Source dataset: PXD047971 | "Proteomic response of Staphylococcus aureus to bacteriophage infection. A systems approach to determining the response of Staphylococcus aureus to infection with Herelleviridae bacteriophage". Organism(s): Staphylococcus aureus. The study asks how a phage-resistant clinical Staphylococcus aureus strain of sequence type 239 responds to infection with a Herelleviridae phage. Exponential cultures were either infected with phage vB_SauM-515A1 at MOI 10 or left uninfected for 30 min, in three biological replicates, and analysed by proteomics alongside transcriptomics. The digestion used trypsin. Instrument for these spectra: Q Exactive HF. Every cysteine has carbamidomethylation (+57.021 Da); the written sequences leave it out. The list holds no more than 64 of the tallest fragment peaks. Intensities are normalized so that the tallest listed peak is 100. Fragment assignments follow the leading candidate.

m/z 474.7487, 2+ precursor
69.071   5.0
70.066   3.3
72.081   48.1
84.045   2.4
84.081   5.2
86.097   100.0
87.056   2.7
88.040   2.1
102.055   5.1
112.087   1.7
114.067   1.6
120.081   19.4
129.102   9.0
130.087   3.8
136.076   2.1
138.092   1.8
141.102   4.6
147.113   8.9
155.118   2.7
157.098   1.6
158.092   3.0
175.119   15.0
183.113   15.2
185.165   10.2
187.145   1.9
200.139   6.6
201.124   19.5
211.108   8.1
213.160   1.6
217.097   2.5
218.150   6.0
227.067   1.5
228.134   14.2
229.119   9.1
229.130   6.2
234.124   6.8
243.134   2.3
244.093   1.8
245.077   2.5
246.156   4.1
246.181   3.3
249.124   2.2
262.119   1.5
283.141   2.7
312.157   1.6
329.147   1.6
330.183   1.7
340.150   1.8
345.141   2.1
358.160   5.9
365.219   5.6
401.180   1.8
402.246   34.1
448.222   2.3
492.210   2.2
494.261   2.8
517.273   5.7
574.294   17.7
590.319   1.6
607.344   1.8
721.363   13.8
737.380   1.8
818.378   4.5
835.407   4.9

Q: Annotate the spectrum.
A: {"175.119": "y1 +R", "246.156": "y2 +A", "402.246": "y4 +GV", "517.273": "y5 +D", "574.294": "y6 +G", "721.363": "y7 +F", "835.407": "y8 +N", "228.134": "b2 +IN", "158.092": "y1-NH3", "229.130": "y2-NH3", "818.378": "y8-NH3", "211.108": "b2-NH3", "200.139": "a2", "129.102": "internal GV-CO", "157.098": "internal GV", "234.124": "internal NF-CO", "262.119": "internal NF", "329.147": "internal GDGV", "72.081": "Imm-V", "86.097": "Imm-L/I", "87.056": "Imm-N", "88.040": "Imm-D", "112.087": "Imm-R-NH3", "120.081": "Imm-F"}

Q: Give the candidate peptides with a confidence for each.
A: INFGDGVAR
P(correct): 99%

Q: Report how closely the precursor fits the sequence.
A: The m/z should be 474.7485 in theory, so the error is +0.4 ppm.

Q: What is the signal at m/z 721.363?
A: Assignment for m/z 721.363: y7, i.e. the last 7 residues (FGDGVAR), charge 1+.

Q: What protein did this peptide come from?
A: Ferric uptake regulator homolog (SAV1498, A0A0H3JRP6), residues 75 to 83.